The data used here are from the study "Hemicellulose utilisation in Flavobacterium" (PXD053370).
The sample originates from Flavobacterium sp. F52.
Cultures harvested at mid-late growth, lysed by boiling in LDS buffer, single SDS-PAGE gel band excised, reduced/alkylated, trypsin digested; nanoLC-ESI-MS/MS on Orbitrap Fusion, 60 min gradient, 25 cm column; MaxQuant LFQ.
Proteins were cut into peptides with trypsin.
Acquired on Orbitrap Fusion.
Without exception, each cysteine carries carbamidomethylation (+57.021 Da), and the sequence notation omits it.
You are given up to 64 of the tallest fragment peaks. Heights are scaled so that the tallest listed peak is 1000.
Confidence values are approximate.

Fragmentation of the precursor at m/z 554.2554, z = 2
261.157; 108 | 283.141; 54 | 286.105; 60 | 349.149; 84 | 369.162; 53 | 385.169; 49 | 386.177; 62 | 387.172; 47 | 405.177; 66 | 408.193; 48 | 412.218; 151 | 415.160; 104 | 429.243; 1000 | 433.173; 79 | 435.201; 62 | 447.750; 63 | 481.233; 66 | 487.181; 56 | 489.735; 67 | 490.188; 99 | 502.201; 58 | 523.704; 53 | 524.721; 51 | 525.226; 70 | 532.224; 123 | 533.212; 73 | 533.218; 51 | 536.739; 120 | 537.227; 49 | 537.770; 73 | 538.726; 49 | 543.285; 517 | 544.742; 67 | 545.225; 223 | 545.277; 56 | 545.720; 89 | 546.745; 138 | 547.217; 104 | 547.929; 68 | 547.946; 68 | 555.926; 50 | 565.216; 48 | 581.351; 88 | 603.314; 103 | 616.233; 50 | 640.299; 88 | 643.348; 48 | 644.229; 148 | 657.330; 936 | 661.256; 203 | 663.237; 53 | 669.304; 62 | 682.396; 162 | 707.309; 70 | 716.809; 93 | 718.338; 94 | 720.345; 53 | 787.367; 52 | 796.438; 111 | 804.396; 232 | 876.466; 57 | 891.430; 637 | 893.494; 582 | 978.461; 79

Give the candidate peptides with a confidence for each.
ESSFNNPANK (high)

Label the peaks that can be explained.
261.157: y2 | 429.243: y4 | 543.285: y5 | 657.330: y6 | 804.396: y7 | 891.430: y8 | 978.461: y9 | 489.735: y9++ | 565.216: b5 | 412.218: y4-NH3 | 640.299: y6-NH3 | 787.367: y7-NH3 | 286.105: b3-H2O | 433.173: b4-H2O | 547.217: b5-H2O | 661.256: b6-H2O | 537.227: a5 | 283.141: internal NPA | 349.149: internal SFN

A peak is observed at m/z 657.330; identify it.
The peak at m/z 657.330 comes from y6, that is, the last 6 residues (NNPANK), charge 1+.

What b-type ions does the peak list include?
b5.